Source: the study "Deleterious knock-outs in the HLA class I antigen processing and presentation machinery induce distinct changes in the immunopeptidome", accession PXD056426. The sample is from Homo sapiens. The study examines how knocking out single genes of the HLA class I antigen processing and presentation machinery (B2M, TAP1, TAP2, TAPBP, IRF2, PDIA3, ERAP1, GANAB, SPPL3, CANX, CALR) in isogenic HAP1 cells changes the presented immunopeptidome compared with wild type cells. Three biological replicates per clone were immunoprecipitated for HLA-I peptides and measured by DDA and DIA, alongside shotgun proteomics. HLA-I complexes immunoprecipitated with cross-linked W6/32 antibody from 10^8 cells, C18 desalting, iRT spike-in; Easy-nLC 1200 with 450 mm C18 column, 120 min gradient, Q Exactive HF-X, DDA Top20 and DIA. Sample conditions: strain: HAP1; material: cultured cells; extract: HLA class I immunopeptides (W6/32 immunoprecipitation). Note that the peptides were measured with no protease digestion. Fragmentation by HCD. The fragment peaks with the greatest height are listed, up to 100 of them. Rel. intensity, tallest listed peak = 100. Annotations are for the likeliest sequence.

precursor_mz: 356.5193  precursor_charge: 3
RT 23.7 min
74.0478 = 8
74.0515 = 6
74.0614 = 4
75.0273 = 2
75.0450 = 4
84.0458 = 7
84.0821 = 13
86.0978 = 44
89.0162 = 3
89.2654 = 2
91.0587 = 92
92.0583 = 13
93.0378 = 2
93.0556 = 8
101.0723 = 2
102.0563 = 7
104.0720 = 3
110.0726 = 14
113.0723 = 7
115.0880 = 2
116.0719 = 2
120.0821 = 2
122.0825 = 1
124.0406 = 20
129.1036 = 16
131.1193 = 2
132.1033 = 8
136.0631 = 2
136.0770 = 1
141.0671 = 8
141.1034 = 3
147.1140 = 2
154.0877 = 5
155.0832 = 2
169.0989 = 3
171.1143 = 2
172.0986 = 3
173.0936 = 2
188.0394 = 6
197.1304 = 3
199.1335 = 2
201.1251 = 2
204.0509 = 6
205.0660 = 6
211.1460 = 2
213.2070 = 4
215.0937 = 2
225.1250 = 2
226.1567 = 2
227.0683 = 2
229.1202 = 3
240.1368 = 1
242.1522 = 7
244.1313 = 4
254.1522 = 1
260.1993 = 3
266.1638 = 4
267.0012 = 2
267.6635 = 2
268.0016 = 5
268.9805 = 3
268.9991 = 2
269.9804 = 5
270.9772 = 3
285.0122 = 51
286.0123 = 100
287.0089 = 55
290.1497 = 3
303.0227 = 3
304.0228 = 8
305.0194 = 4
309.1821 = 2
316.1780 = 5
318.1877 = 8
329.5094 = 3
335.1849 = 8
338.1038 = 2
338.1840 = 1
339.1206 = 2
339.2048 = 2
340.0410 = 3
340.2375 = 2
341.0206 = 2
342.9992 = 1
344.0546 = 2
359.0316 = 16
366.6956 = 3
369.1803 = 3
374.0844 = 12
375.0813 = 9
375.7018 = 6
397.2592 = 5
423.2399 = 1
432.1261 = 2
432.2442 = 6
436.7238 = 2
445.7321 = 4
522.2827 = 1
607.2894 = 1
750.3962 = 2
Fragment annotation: 74.0614 imm(T) | 84.0821 imm(K-NH3) | 86.0978 imm(L/I) | 110.0726 imm(H) | 132.1033 y(1) | 141.0671 b(2)-CH4SO | 199.1335 y(3)++ | 205.0660 b(2) | 254.1522 b(3)-CH4SO | 260.1993 y(2) | 267.6635 y(4)++ | 309.1821 y(5)-H2O++ | 318.1877 y(5)++ | 335.1849 precursor-CH4SO+++ | 366.6956 y(6)-H2O++ | 369.1803 b(4)-CH4SO | 375.7018 y(6)++ | 397.2592 y(3) | 423.2399 y(7)-H2O++ | 432.2442 y(7)++ | 607.2894 b(6)-CH4SO | 750.3962 y(6)
Suggested sequence: GM[+15.9949]LDTHHKL
Confidence: 99%
Other possibilities: none found
PTMs: oxidation on M2
Formula: C45H74N14O14S
Calculated monoisotopic mass: 1066.5230 Da
Error: +12.3 ppm
Matched intensity: 20%
Cleavages seen: 7 of 8
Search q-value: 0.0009
Organism: Homo sapiens
Observed mass: 1066.536 Da